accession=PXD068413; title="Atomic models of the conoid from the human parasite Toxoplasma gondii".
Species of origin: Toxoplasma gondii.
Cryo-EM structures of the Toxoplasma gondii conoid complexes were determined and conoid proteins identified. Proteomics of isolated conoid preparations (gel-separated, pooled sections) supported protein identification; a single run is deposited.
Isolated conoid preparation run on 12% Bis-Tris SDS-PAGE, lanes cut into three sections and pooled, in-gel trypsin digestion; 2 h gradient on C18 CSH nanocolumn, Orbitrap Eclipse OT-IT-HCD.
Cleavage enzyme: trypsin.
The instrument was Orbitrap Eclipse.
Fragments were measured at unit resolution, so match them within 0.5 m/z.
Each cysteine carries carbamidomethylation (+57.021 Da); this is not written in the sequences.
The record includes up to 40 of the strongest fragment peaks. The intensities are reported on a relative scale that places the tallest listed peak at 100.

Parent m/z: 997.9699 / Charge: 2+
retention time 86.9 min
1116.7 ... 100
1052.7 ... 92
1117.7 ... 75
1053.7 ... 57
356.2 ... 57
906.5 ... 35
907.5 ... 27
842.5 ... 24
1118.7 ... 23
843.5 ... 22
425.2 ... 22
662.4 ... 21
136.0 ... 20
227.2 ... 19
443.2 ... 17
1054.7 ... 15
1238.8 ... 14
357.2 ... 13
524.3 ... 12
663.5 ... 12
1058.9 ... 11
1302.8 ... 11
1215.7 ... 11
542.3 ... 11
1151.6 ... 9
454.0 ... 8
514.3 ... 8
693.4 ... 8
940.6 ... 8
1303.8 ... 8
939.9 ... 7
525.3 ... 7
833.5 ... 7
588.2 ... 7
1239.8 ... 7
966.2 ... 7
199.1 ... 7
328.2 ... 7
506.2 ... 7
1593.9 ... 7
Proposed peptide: SSYPEESVPIPM(ox)PFWGR (prob. 90%)
Precursor mass error: +0.4 ppm; Bond coverage: 5 of 16; Source protein: Bax inhibitor 1, related protein (TGME49_255895, S8F3E8); Residues: 300-316; Organism: Toxoplasma gondii; Stretches of unproven order: S1-E6, P9-I10, P11-M12, P13-R17
What each peak is: {"136.0": "Imm-Y", "662.4": "y5", "663.5": "y5 13C", "693.4": "b6", "906.5": "y7", "1116.7": "y9", "1117.7": "y9 13C", "1215.7": "y10", "1302.8": "y11", "1303.8": "y11 13C"}